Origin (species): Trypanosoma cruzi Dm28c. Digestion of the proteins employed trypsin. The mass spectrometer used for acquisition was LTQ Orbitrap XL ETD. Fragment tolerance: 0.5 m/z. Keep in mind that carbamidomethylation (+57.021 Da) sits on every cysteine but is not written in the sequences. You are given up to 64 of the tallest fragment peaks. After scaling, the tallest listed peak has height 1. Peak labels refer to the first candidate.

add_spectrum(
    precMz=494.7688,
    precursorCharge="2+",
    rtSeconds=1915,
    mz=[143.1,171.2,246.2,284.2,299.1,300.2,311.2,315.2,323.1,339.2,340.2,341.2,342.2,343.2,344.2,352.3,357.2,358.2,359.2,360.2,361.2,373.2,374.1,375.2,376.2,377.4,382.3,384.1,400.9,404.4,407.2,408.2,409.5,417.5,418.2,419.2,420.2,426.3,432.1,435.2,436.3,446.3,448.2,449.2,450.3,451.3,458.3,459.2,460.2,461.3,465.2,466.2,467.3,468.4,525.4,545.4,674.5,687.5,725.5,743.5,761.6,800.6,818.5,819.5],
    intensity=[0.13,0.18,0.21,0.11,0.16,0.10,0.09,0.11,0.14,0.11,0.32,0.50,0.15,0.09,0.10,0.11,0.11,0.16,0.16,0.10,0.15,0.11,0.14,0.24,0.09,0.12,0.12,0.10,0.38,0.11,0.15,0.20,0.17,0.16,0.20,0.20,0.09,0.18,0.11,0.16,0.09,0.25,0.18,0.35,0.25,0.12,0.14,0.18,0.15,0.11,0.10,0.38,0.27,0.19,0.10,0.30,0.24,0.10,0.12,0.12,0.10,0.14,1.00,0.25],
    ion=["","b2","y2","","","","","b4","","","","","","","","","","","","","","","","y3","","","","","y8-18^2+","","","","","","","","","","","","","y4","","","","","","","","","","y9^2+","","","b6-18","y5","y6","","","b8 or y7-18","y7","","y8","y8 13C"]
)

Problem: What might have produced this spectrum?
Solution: GLGSEVAEVK [99%]